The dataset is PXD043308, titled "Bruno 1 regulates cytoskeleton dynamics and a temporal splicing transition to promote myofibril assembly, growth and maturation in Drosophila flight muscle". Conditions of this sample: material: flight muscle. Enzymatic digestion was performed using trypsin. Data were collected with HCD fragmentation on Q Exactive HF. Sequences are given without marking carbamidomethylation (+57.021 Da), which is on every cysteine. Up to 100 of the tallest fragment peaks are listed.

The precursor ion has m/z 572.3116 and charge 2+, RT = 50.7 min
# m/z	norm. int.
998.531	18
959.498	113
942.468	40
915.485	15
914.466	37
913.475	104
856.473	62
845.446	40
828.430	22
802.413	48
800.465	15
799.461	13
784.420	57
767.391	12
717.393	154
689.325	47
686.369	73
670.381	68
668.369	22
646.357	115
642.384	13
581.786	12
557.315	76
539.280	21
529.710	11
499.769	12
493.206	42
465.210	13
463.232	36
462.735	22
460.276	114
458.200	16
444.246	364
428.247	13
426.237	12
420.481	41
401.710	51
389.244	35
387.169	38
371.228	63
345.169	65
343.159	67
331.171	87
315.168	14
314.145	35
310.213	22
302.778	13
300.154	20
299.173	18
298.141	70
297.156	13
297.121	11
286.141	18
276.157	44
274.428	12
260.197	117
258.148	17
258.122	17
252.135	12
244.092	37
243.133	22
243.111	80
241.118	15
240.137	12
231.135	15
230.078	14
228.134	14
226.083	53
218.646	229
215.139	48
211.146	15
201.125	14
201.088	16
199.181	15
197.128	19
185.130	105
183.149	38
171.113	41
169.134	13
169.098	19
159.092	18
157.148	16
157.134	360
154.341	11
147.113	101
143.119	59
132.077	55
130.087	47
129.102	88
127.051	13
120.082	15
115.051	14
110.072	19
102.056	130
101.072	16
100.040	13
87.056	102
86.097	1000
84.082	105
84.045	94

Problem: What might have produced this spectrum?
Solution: ALNQAWAELK
Match probability: 99%
Other contenders: -

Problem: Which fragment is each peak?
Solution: 84.045: imm(E-18), 84.082: imm(K-17), 86.097: imm(L/I), 87.056: imm(N), 101.072: imm(Q), 102.056: imm(E), 129.102: y1-18, 130.087: y1-17, 147.113: y1, 157.134: a2, 159.092: imm(W), 185.130: b2, 201.088: internal-AE, 215.139: internal-EL-28, 228.134: internal-LN, 243.111: internal-NQ, 243.133: internal-EL, 258.122: internal-AW, 260.197: y2, 299.173: b3, 314.145: internal-NQA, 315.168: y5-17^2, 371.228: y3-18, 387.169: internal-WAE, 389.244: y3, 460.276: y4, 646.357: y5, 717.393: y6, 828.430: y7-17, 845.446: y7, 942.468: y8-17, 959.498: y8

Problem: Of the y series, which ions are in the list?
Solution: y1, y2, y3, y4, y5, y6, y7 and y8.

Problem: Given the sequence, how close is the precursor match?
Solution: Since the calculated m/z is 572.3115, the error works out to +0.2 ppm.

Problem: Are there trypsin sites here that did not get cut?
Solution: It has none.